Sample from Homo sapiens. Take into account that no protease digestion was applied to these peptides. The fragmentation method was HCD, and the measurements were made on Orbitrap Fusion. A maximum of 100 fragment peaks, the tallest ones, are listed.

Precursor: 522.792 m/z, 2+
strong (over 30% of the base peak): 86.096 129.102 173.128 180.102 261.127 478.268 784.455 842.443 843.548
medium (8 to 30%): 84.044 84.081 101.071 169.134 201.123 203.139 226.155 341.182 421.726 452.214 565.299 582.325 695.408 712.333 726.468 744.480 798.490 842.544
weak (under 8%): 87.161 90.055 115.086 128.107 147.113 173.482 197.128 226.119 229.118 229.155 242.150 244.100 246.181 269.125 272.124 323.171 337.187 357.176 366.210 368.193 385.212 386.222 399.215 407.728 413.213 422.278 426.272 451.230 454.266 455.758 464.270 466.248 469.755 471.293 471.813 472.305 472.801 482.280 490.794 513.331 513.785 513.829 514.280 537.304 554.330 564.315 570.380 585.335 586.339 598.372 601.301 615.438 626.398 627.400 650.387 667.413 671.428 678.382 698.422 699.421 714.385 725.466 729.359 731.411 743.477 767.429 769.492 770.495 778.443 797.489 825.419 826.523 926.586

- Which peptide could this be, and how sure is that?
  1) IM(ox)PKDIQLA (firm)

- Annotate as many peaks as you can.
  immonium Q-NH3 84.04, immonium K-NH3 84.08, immonium L/I 86.10, y_1 90.06, immonium Q 101.07, b_2-CH4SO 197.13, y_2 203.14, b_2 261.13, int. PKD 341.18, int. DIQ 357.18, b_7-NH3^2+ 413.21, b_7^2+ 421.73, b_4-CH4SO 422.28, y_4-H2O 426.27, int. PKDI 454.27, y_8^2+ 466.25, b_8-NH3^2+ 469.76, b_8^2+ 478.27, precursor-CH4SO^2+ 490.79, precursor-H2O^2+ 513.79, precursor-NH3^2+ 514.28, b_5-CH4SO 537.30, int. PKDIQ 582.33, b_5 601.30, b_6-CH4SO 650.39, int. PKDIQL 695.41, b_6 714.39, y_7-NH3 767.43, b_7-CH4SO 778.44, y_7 784.46, b_7-NH3 825.42, b_7 842.44
Another precursor seems to contribute: TVVERLVKV [z=2] - b_2 201.12, y_2 246.18, b_5 585.34, b_6 698.42, y_6 743.48, b_7 797.49, y_7 842.54